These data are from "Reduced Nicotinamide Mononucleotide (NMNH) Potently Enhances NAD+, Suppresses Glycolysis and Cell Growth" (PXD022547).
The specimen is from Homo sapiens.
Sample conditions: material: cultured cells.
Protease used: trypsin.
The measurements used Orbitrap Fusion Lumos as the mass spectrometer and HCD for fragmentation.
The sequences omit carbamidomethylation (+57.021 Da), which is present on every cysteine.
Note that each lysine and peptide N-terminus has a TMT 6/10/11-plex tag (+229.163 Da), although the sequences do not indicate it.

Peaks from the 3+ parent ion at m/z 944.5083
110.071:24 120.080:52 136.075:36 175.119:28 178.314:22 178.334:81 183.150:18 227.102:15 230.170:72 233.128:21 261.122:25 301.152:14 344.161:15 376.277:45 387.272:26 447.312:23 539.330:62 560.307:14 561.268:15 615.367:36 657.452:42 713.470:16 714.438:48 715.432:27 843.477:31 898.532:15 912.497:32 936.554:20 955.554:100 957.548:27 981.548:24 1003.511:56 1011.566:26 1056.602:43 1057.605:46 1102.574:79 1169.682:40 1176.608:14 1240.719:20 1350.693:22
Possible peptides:
1. LNSAVECVPYTQALTPATALDLVR	0.90
Mods: only the fixed ones
Calculated mass: 2830.5102 Da
Share of listed intensity explained: 50%
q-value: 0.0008
Protein match: Adenylyltransferase and sulfurtransferase MOCS3 (MOCS3, O95396)
Species: Homo sapiens
Observed mass: 2830.503 Da
Residues the ladder does not order: L1-A4, P9-Q12, P16-D21, L22-V23
Fragment annotation: 175.119: y1 +R, 387.272: y3 +LV, 955.554: y9, 1056.602: y10 +T, 1169.682: y11 +L, 1240.719: y12 +A, 615.367: b4, 714.438: b5 +V, 843.477: b6 +E, 1003.511: b7 +C, 1102.574: b8 +V, 301.152: TQA internal, 561.268: PYTQA internal, 136.075: Y immonium, 230.170: tag ion, 1057.605: y10 isotope